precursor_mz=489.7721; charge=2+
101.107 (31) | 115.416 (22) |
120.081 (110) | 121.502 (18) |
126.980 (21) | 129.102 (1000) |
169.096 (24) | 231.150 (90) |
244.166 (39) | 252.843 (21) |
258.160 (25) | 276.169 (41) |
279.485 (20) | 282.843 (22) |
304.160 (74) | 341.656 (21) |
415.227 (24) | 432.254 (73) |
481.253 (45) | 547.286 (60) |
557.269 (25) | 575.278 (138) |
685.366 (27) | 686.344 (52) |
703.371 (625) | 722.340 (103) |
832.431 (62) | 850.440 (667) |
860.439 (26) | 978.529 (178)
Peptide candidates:
  KFGVDREK, probability 0.99
Molecular formula: C43H71N13O13; Mass error: +0.2 ppm; Bond coverage: 5 of 7; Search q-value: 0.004; Neutral mass: 977.530 Da
Fragment annotation:
101.107 (31) <a1> | 115.416 (22) <none> |
120.081 (110) <immonium F> | 121.502 (18) <none> |
126.980 (21) <none> | 129.102 (1000) <y1-H2O> |
169.096 (24) <none> | 231.150 (90) <none> |
244.166 (39) <none> | 252.843 (21) <none> |
258.160 (25) <b2-H2O> | 276.169 (41) <b2> |
279.485 (20) <none> | 282.843 (22) <none> |
304.160 (74) <none> | 341.656 (21) <none> |
415.227 (24) <b4-NH3> | 432.254 (73) <b4> |
481.253 (45) <p-NH3++> | 547.286 (60) <b5> |
557.269 (25) <none> | 575.278 (138) <none> |
685.366 (27) <b6-H2O> | 686.344 (52) <y6-NH3> |
703.371 (625) <y6> | 722.340 (103) <none> |
832.431 (62) <b7> | 850.440 (667) <y7> |
860.439 (26) <none> | 978.529 (178) <p>

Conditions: Organism(s): Saccharomycopsis capsularis. Sample details: strain: NRRL Y-17639; genotype: tRNA-Leu(CAG) deletion; material: cells; treatment: sporulation condition; medium: YM agar; time: 24 days at 25 °C. Protein cleavage by trypsin. Mass spectrometer used: Q Exactive. Fragment m/z values are singly charged equivalents where a charge could be assigned, and as recorded otherwise.